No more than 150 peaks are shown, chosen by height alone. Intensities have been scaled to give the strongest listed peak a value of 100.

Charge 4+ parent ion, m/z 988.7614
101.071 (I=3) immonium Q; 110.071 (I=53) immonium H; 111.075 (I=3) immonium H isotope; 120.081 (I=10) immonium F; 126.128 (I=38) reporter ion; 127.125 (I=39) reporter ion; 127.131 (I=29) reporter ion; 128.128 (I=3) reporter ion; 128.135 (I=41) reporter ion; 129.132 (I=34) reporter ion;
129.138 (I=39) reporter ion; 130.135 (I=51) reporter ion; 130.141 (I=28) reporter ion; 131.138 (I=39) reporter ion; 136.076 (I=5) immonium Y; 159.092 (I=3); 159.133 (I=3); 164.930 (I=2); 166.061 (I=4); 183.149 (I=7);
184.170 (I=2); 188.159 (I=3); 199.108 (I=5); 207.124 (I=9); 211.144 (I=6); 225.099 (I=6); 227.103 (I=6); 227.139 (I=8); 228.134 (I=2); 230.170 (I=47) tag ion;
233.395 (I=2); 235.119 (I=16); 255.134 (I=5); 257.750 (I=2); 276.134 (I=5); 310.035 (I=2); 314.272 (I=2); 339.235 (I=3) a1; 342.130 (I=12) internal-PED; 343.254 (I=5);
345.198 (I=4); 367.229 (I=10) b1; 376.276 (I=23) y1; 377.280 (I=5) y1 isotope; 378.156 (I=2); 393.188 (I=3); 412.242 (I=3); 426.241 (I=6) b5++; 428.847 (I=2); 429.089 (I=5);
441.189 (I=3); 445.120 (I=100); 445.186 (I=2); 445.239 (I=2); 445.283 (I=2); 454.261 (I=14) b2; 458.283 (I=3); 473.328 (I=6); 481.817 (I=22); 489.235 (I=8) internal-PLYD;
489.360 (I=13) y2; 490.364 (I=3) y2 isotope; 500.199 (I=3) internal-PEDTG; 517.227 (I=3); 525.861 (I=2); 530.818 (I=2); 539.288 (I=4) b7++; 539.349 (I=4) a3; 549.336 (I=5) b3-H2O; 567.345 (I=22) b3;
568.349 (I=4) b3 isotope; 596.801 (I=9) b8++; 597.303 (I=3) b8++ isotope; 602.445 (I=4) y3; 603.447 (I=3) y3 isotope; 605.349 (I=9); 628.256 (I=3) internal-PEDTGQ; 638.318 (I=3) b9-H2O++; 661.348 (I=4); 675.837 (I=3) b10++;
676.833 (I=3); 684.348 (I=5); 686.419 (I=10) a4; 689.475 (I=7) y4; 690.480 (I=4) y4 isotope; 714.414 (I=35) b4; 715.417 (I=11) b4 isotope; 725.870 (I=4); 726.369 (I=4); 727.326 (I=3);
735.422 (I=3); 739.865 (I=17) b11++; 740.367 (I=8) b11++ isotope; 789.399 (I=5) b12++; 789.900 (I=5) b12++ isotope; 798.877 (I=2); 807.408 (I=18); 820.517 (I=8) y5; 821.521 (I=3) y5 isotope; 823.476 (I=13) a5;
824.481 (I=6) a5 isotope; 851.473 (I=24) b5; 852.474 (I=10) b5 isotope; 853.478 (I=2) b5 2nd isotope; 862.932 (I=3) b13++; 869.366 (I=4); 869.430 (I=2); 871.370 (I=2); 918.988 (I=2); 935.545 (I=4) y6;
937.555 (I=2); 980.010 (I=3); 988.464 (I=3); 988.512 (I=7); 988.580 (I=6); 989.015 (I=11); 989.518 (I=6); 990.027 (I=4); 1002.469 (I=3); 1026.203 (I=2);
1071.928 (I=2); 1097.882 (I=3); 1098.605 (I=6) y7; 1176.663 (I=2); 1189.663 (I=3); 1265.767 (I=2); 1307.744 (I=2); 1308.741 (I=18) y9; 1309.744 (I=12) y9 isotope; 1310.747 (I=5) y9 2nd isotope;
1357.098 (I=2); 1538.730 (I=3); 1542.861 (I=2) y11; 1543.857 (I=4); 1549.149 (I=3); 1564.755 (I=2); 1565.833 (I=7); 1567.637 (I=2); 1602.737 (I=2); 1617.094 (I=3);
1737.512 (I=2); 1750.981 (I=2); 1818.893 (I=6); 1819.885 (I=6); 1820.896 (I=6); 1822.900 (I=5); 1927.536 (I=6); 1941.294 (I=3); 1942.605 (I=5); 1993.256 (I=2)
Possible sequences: {"[TMT6plex]-HSLFHPEDTGQVFQVSHSFPHPLYDMSLLK[TMT6plex]": "very high, 99%"}
Modifications: a TMT 6/10/11-plex tag on the N-terminus and a TMT 6/10/11-plex tag on K30
Formula: C177[13C]8H273N43[15N]2O49S
Calculated mass: 3951.0184 Da
Precursor error: -0.5 ppm
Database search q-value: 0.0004
Protein match: Prostate-specific antigen (KLK3, P07288)
Protein positions: 78-107
Organism: Homo sapiens
Observed mass: 3951.016 Da
Stretches of unproven order: P6-E7, T9-G10, Q14-F19, P20-H21, P22-L23

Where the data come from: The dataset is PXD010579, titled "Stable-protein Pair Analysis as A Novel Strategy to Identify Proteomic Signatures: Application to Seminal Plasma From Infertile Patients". The sample was obtained from Homo sapiens. The digesting enzyme was trypsin. Instrument and fragmentation method: LTQ Orbitrap Velos, HCD.